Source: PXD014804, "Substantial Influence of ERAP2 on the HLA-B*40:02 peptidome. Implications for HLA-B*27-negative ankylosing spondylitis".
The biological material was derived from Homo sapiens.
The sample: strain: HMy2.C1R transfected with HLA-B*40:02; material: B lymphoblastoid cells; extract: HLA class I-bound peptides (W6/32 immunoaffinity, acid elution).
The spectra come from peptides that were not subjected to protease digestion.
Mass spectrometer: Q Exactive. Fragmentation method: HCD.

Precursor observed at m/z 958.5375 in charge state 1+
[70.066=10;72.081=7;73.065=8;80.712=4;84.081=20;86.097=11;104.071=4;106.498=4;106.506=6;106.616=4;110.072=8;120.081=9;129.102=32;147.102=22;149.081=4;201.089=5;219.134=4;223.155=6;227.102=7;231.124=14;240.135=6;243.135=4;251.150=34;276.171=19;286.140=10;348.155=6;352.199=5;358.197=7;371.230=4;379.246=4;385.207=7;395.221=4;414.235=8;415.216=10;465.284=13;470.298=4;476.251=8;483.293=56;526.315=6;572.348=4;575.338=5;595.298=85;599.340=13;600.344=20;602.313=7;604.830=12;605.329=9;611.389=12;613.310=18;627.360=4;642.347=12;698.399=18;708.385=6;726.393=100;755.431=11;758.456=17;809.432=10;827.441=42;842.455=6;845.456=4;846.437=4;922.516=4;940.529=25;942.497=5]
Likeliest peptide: AEFKHLTL
How sure: high
Other contenders: -
Modified residues: none
Molecular formula: C45H71N11O12
Cleavages seen: 6 of 7
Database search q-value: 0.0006
From protein: Signal transducer and activator of transcription 3 (STAT3, P40763)
Taxon: Homo sapiens
Order not shown by the fragments: A1-E2
Annotated peaks: 483.293 [y4], 611.389 [y5 +K], 758.456 [y6 +F], 201.089 [b2 +AE], 348.155 [b3 +F], 476.251 [b4 +K], 613.310 [b5 +H], 726.393 [b6 +L], 827.441 [b7 +T], 465.284 [y4-18], 595.298 [b5-18], 708.385 [b6-18], 809.432 [b7-18], 698.399 [a6], 940.529 [parent-18], 223.155 [internal HL-28], 251.150 [internal HL], 276.171 [internal FK], 352.199 [internal HLT], 379.246 [internal KHL], 526.315 [internal FKHL], 84.081 [imm K-17], 86.097 [imm L/I], 110.072 [imm H], 120.081 [imm F]